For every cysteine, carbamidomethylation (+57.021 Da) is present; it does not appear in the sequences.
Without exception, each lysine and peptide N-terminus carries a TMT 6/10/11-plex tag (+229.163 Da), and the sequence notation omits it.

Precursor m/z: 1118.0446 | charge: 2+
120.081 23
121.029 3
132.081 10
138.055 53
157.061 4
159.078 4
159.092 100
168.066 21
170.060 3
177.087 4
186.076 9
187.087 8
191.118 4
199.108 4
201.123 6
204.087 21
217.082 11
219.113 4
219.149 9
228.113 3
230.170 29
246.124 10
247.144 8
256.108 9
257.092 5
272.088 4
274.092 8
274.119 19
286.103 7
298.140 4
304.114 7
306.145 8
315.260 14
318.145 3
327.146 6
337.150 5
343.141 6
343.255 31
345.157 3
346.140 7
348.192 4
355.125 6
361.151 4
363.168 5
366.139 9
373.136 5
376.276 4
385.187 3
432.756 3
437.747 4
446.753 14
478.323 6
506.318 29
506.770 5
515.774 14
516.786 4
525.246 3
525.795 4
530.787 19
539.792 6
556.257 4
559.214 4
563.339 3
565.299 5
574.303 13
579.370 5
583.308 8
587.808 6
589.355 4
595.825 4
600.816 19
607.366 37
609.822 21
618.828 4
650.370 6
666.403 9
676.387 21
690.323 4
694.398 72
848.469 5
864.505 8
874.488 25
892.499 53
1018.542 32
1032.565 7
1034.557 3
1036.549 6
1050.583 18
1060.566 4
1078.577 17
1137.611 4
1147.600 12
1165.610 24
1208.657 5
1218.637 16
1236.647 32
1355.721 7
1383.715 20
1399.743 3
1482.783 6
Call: IYTSPTWSAFVTDSSWSA (0.99)
PTMs: only the fixed ones | Precursor mass error: +0.5 ppm | Explained intensity: 64% | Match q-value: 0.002
Peaks accounted for:
imm(F): 120.081
y2-H2O: 159.078
imm(W): 159.092
y2: 177.087
AF-CO internal: 191.118
PT internal: 199.108
VT internal: 201.123
TD internal: 217.082
AF internal: 219.113
FV-CO internal: 219.149
cleaved tag: 230.170
WS-CO internal: 246.124
FV internal: 247.144
WS-H2O internal: 256.108
WS internal: 274.119
TDS-H2O internal: 286.103
TDS internal: 304.114
SAF internal: 306.145
a1: 315.260
SSW-H2O internal: 343.141
b1: 343.255
y3-H2O: 345.157
FVT internal: 348.192
SSW internal: 361.151
y3: 363.168
PTW internal: 385.187
a2: 478.323
b2: 506.318
a3: 579.370
b3-H2O: 589.355
b3: 607.366
a4: 666.403
b4-H2O: 676.387
PTWSAF internal: 690.323
b4: 694.398
a6: 864.505
b6-H2O: 874.488
b6: 892.499
a7: 1050.583
b7-H2O: 1060.566
b7: 1078.577
a8: 1137.611
b8-H2O: 1147.600
b8: 1165.610
a9: 1208.657
b9-H2O: 1218.637
b9: 1236.647
a10: 1355.721
b10: 1383.715
b11: 1482.783

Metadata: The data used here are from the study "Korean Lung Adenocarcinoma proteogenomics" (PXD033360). Sample species: Homo sapiens. The sample: material: lung tissue; clinical group: never-smoker lung adenocarcinoma without EGFR or ALK alteration; extract: tryptic peptides, high-pH reversed-phase fraction, global proteome; fraction: 10. Proteolytic enzyme: trypsin. For these measurements the instrument was Q Exactive and fragmentation was done by HCD.